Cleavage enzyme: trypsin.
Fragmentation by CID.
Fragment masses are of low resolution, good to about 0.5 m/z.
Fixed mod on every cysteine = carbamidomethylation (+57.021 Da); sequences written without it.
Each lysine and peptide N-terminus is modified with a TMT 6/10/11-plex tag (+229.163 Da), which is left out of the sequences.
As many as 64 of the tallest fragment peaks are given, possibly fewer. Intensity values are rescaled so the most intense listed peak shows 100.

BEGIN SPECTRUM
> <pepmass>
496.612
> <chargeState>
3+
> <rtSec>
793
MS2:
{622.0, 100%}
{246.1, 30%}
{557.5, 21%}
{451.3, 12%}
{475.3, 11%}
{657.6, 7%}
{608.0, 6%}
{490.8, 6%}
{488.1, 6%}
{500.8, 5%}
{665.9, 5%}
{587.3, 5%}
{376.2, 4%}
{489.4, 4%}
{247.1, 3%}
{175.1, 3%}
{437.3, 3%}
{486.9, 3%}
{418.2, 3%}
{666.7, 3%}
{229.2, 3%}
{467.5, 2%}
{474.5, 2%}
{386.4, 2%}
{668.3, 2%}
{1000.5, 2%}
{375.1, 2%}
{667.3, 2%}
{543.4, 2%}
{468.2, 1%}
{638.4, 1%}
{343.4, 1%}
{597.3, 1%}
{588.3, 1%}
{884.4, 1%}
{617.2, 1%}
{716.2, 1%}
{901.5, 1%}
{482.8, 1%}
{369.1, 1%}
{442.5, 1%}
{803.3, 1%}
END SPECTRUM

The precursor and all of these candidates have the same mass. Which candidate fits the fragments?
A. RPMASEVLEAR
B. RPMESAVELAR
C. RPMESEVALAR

Best fit: A
Totals of matched b and y ions: 18 for A, 13 for B and 7 for C.

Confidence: confident, 99%
Fragment matches: y1 175.1; y2 246.1; y4 488.1; y5 587.3; b6^2+ 451.3; b7^2+ 500.8; b8^2+ 557.5; b9^2+ 622.0; b10^2+ 657.6; y2-NH3 229.2; p-H2O^3+ 490.8; y5 isotope 588.3